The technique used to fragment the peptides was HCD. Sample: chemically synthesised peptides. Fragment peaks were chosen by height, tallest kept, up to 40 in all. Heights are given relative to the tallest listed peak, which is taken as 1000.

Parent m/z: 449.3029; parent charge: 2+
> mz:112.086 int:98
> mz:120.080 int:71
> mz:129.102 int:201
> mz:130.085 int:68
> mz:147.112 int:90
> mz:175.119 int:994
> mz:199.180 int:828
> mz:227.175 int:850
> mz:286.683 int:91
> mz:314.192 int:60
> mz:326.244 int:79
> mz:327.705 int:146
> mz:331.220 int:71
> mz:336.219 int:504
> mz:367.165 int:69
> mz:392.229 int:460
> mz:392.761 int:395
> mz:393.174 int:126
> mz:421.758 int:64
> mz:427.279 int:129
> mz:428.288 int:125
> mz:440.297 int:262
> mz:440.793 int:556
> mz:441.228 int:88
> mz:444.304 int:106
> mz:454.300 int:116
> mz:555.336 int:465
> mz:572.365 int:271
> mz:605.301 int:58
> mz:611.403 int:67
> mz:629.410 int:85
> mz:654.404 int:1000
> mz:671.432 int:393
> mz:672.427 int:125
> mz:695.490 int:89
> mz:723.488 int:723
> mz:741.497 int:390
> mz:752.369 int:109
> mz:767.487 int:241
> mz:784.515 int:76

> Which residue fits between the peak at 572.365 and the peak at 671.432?
The residue matching the gap of 99.067 is valine (V), residue mass 99.068.

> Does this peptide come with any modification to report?
The answer is no.

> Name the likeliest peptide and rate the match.
#1 LLVQLRR (firm)

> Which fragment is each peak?
175.119 y1, 331.220 y2, 444.304 y3, 572.365 y4, 286.683 y4++, 671.432 y5, 336.219 y5++, 784.515 y6, 392.761 y6++, 227.175 b2, 326.244 b3, 454.300 b4, 723.488 b6, 314.192 y2-NH3, 427.279 y3-NH3, 555.336 y4-NH3, 654.404 y5-NH3, 327.705 y5-NH3++, 767.487 y6-NH3, 199.180 a2, 695.490 a6, 440.297 precursor-H2O++, 440.793 precursor-NH3++, 112.086 imm. R-NH3

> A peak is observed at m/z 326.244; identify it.
Ion b3 is the peak at m/z 326.244: the first 3 residues (LLV), charge 1+.

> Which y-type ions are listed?
y1, y2, y3, y4, y5 and y6.

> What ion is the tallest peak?
At m/z 654.404 the ion is y5-NH3, which denotes the last 5 residues (VQLRR), charge 1+ after loss of ammonia.